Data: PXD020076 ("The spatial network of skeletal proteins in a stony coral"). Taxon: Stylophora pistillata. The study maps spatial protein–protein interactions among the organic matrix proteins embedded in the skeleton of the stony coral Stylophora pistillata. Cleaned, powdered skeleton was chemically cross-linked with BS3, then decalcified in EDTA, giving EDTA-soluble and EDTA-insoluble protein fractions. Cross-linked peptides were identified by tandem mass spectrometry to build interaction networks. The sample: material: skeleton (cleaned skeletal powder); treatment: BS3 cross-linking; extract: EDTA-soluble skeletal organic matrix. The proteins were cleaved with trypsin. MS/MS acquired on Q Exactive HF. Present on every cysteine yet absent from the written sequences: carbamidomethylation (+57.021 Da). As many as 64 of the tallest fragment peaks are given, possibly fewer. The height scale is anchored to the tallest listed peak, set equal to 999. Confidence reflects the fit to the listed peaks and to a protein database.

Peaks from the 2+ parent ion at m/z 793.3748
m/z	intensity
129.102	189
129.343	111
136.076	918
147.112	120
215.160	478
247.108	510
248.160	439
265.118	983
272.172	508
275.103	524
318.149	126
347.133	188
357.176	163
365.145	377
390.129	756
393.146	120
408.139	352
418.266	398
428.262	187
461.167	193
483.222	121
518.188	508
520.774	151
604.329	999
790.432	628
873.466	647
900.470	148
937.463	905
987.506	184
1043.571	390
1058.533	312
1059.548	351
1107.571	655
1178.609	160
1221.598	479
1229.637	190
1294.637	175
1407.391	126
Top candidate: EYDAGIM[Oxidation]SVGEGITK (confidence 0.99)
Elemental formula: C67H108N16O26S
Calculated monoisotopic mass: 1584.7341 Da
Backbone bonds with an ion: 8 of 14
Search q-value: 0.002
Protein match: DBH-like monooxygenase protein 1 (Moxd1, A0A2B4RED0)
Species: Stylophora pistillata
Stretches of unproven order: E1-D3, G5-I6, S8-V9, G10-E11, G12-I13
Fragment annotation: 129.102 is y1-H2O; 136.076 is Imm-Y; 147.112 is y1; 248.160 is y2; 265.118 is a2; 275.103 is b2-H2O; 318.149 is internal GIM[Oxidation]; 357.176 is internal DAGI; 390.129 is b3-H2O; 408.139 is b3; 418.266 is y4; 461.167 is b4-H2O; 518.188 is b5-H2O; 604.329 is y6; 790.432 is y8; 873.466 is y9-CH4SO; 937.463 is y9; 1043.571 is y11-CH4SO; 1107.571 is y11; 1178.609 is y12; 1229.637 is y13-CH4SO